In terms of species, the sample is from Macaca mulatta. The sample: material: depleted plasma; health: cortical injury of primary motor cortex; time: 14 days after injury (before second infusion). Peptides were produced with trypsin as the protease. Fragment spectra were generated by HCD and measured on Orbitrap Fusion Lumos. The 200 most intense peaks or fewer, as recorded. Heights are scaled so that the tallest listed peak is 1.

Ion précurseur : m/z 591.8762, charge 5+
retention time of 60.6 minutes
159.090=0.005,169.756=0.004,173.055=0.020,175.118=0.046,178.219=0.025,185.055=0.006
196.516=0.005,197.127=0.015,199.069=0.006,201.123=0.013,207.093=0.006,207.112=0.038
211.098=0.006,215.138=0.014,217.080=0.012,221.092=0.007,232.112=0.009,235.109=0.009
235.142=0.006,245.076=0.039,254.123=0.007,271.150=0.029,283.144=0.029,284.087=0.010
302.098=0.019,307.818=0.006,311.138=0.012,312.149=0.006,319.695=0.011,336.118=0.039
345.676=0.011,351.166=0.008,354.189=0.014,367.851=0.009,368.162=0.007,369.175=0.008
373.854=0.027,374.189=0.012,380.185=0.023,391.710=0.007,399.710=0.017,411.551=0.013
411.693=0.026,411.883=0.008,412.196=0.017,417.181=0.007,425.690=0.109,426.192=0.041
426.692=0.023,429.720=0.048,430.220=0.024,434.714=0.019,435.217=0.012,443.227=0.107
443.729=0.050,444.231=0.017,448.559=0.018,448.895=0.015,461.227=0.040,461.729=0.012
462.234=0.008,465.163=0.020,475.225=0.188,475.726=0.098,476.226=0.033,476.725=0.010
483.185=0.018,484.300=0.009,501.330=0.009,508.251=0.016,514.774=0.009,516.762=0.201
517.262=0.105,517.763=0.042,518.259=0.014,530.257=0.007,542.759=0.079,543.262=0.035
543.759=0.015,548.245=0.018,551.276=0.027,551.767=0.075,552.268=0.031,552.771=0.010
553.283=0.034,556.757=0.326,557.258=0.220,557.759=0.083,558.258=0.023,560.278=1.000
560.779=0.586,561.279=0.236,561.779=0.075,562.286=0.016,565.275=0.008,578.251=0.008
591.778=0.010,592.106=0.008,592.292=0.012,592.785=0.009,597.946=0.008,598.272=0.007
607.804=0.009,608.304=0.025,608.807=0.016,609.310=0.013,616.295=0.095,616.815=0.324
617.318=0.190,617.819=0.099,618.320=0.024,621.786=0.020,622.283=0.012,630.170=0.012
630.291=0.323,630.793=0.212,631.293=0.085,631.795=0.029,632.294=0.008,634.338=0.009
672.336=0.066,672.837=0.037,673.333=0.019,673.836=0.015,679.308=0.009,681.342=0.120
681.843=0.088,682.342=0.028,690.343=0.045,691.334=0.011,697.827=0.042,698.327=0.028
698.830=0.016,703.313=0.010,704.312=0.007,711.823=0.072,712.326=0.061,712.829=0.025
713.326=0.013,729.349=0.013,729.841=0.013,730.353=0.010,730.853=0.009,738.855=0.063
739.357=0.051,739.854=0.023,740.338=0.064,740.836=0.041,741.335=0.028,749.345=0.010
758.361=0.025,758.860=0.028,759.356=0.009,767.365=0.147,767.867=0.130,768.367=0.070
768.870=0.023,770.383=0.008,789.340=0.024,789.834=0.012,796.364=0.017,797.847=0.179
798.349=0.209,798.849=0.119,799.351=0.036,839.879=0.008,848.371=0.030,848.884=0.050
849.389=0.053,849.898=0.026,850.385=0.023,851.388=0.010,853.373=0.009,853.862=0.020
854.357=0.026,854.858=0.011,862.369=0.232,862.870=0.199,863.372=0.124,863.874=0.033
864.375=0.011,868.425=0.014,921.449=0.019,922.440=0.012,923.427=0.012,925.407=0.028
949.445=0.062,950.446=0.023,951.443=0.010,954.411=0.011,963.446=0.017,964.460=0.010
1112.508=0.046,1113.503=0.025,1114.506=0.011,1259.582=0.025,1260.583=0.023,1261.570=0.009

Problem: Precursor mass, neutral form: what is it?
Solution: It is 2954.345 Da, since (m/z − 1.00728) × 5 gives that value.

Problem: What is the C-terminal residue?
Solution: That is arginine (R).

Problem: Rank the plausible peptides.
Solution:
  NRPANHC(+57.02)VYFYGDEISFSC(+57.02)HGIRR 0.99

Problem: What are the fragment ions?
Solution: 175.118 y1, 501.330 y4, 319.695 y5(2+), 399.710 y6(2+), 443.227 y7(2+), 516.762 y8(2+), 560.278 y9(2+), 373.854 y9(3+), 616.815 y10(2+), 411.551 y10(3+), 681.342 y11(2+), 738.855 y12(2+), 767.365 y13(2+), 922.440 y15(2+), 271.150 b2, 553.283 b5, 690.343 b6, 345.676 b6(2+), 425.690 b7(2+), 949.445 b8, 475.225 b8(2+), 1112.508 b9, 556.757 b9(2+), 1259.582 b10, 630.291 b10(2+), 711.823 b11(2+), 740.338 b12(2+), 797.847 b13(2+), 862.369 b14(2+), 484.300 y4-NH3, 868.425 y7-NH3, 434.714 y7-NH3(2+), 508.251 y8-NH3(2+), 551.276 y9-H2O(2+), 551.767 y9-NH3(2+), 608.304 y10-NH3(2+), 758.361 y13-H2O(2+), 254.123 b2-NH3, 672.336 b6-H2O, 417.181 b7-NH3(2+), 548.245 b9-NH3(2+), 703.313 b11-NH3(2+), 789.340 b13-NH3(2+), 853.862 b14-NH3(2+), 921.449 a8, 173.055 int GD, 201.123 int IS, 207.112 int SF-CO, 217.080 int DE-CO, 221.092 int YG, 235.109 int SF, 245.076 int DE, 283.144 int YF-CO, 284.087 int GDE-H2O, 302.098 int GDE, 311.138 int YF, 336.118 int YGD, 368.162 int FYG, 465.163 int YGDE, 483.185 int FYGD, 374.189 y9(3+) M+1, 411.883 y10(3+) M+1, 426.192 b7(2+) M+1, 426.692 b7(2+) M+2, 435.217 y7-NH3(2+) M+1, 443.729 y7(2+) M+1, 444.231 y7(2+) M+2, 475.726 b8(2+) M+1, 476.226 b8(2+) M+2, 476.725 b8(2+) M+3, 517.262 y8(2+) M+1, 517.763 y8(2+) M+2, 552.268 y9-NH3(2+) M+1, 552.771 y9-NH3(2+) M+2, 557.258 b9(2+) M+1, 557.759 b9(2+) M+2, 558.258 b9(2+) M+3, 560.779 y9(2+) M+1, 561.279 y9(2+) M+2, 561.779 y9(2+) M+3, 608.807 y10-NH3(2+) M+1, 609.310 y10-NH3(2+) M+2, 617.318 y10(2+) M+1, 617.819 y10(2+) M+2, 618.320 y10(2+) M+3, 630.793 b10(2+) M+1, 631.293 b10(2+) M+2, 631.795 b10(2+) M+3, 673.333 b6-H2O M+1, 681.843 y11(2+) M+1, 682.342 y11(2+) M+2, 712.326 b11(2+) M+1, 712.829 b11(2+) M+2, 713.326 b11(2+) M+3, 739.357 y12(2+) M+1, 739.854 y12(2+) M+2, 740.836 b12(2+) M+1, 741.335 b12(2+) M+2, 758.860 y13-H2O(2+) M+1, 759.356 y13-H2O(2+) M+2, 767.867 y13(2+) M+1, 768.367 y13(2+) M+2, 768.870 y13(2+) M+3, 798.349 b13(2+) M+1, 798.849 b13(2+) M+2, 799.351 b13(2+) M+3, 854.357 b14-NH3(2+) M+1, 854.858 b14-NH3(2+) M+2, 862.870 b14(2+) M+1, 863.372 b14(2+) M+2, 863.874 b14(2+) M+3, 950.446 b8 M+1, 951.443 b8 M+2, 1113.503 b9 M+1, 1114.506 b9 M+2, 1260.583 b10 M+1

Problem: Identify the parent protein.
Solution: C4b-binding protein alpha chain (EGK_01711, G7MEQ0), residues 454 to 477 (shared; other genes: 1).

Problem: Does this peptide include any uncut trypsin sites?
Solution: Cleavage did not occur after R23; the total is 1.

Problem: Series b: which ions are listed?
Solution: b2, b5, b6, b7, b8, b9, b10, b11, b12, b13 and b14.